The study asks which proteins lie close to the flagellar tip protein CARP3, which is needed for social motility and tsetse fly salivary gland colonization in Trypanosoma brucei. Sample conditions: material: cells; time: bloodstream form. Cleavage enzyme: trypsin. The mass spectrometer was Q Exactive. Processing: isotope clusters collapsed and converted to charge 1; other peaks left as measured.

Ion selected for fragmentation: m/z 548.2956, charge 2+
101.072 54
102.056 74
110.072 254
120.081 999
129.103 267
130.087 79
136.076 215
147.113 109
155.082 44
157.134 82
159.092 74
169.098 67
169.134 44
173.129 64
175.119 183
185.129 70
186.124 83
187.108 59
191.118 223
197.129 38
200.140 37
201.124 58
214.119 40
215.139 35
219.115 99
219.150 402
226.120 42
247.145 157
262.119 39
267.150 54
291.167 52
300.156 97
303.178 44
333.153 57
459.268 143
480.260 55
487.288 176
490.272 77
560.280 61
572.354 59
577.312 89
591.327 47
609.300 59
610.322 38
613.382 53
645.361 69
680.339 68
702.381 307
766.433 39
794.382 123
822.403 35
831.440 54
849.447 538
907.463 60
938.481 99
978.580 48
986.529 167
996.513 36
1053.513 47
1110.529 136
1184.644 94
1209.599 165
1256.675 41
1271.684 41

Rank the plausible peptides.
* VFFGGTPVGSK [secure, 99%]

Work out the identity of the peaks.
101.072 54 ?
102.056 74 ?
110.072 254 ?
120.081 999 imm F
129.103 267 y(1)-H2O+
130.087 79 y(1)-NH3+
136.076 215 ?
147.113 109 y(1)+
155.082 44 ?
157.134 82 ?
159.092 74 ?
169.098 67 ?
169.134 44 int. PV-CO
173.129 64 ?
175.119 183 ?
185.129 70 ?
186.124 83 ?
187.108 59 ?
191.118 223 ?
197.129 38 int. PV
200.140 37 ?
201.124 58 ?
214.119 40 ?
215.139 35 ?
219.115 99 ?
219.150 402 a(2)+
226.120 42 ?
247.145 157 b(2)+
262.119 39 int. FGG
267.150 54 ?
291.167 52 y(3)+
300.156 97 ?
303.178 44 ?
333.153 57 ?
459.268 143 ?
480.260 55 ?
487.288 176 y(5)+
490.272 77 ?
560.280 61 ?
572.354 59 ?
577.312 89 ?
591.327 47 ?
609.300 59 b(6)+
610.322 38 ?
613.382 53 ?
645.361 69 y(7)+
680.339 68 ?
702.381 307 y(8)+
766.433 39 ?
794.382 123 ?
822.403 35 ?
831.440 54 y(9)-H2O+
849.447 538 y(9)+
907.463 60 ?
938.481 99 ?
978.580 48 ?
986.529 167 ?
996.513 36 y(10)+
1053.513 47 ?
1110.529 136 ?
1184.644 94 ?
1209.599 165 ?
1256.675 41 ?
1271.684 41 ?

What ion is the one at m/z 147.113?
That's y(1)+ at m/z 147.113, in other words the last residue (K), charge 1+.

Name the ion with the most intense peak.
The m/z 120.081 peak is imm F, meaning the immonium ion of phenylalanine.

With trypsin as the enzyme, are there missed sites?
It has none.

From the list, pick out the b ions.
b2 and b6.